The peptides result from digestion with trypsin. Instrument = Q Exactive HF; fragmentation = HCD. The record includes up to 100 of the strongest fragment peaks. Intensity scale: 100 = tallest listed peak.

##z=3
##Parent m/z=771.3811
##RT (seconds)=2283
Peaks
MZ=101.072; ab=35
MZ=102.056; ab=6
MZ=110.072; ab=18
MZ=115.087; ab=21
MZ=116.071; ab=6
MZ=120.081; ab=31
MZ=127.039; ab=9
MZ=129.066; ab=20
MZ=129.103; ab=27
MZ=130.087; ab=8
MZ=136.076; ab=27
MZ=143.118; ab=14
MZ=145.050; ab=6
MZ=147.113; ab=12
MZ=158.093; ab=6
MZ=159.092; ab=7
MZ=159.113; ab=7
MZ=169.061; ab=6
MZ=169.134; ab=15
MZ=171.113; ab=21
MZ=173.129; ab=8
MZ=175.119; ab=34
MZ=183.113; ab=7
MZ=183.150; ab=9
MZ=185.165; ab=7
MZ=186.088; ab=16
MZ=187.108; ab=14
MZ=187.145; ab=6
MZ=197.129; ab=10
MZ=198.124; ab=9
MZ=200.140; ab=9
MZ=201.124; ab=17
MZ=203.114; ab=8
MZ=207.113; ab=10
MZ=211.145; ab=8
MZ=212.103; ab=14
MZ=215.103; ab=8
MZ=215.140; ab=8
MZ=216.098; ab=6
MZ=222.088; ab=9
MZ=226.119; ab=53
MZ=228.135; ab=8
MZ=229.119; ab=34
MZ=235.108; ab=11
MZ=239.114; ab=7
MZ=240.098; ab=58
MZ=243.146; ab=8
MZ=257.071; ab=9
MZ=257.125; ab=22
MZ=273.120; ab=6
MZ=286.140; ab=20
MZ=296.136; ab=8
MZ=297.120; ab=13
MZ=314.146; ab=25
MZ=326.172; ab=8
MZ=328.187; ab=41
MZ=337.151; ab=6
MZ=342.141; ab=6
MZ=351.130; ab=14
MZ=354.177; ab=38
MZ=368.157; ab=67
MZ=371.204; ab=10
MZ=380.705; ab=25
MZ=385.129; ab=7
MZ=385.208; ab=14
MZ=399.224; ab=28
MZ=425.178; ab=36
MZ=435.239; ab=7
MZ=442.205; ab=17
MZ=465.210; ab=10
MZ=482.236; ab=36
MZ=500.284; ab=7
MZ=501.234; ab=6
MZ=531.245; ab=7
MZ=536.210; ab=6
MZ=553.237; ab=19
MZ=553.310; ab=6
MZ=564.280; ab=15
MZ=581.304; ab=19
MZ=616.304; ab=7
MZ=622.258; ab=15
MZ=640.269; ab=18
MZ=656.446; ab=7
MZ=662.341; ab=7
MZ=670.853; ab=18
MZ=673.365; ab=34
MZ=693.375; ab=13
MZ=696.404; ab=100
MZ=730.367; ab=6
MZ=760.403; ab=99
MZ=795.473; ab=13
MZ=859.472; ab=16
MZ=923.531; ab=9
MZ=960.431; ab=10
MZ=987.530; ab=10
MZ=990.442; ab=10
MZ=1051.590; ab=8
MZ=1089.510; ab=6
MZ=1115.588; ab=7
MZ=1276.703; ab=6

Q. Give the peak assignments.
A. {"y1 +R": 175.119, "y3 +IM[Oxidation]": 435.239, "y4 +E": 564.280, "y6 +PV": 760.403, "y6^2": 380.705, "y7 +V": 859.472, "y8 +Q": 987.530, "y9 +Q": 1115.588, "y11^2 +PQ": 670.853, "b2 +[Gln->pyro-Glu]-QQ": 240.098, "b3 +Q": 368.157, "b4 +G": 425.178, "b5 +Q": 553.237, "b6 +S": 640.269, "y1-NH3": 158.093, "y4-CH4SO": 500.284, "y6-CH4SO": 696.404, "y7-CH4SO": 795.473, "y8-CH4SO": 923.531, "y9-CH4SO": 1051.590, "y11-CH4SO": 1276.703, "y11-NH3^2": 662.341, "b2-H2O": 222.088, "b3-NH3": 351.130, "b5-NH3": 536.210, "b6-H2O": 622.258, "a2": 212.103, "int GQS": 273.120, "int QQG": 314.146, "int PVE": 326.172, "int QPQ": 354.177, "int QQGQ": 442.205, "int QPQQ": 482.236, "int PQQQV": 581.304, "immonium Q": 101.072, "immonium E": 102.056, "immonium F": 120.081}

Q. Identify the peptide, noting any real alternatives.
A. [Gln->pyro-Glu]-QQQGQSFGQPQQQVPVEIM[Oxidation]R
Estimated probability: 0.99
Runners-up: n/a

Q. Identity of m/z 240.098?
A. The ion b2 accounts for m/z 240.098: the first 2 residues (QQ), charge 1+.

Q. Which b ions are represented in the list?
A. b2, b3, b4, b5 and b6.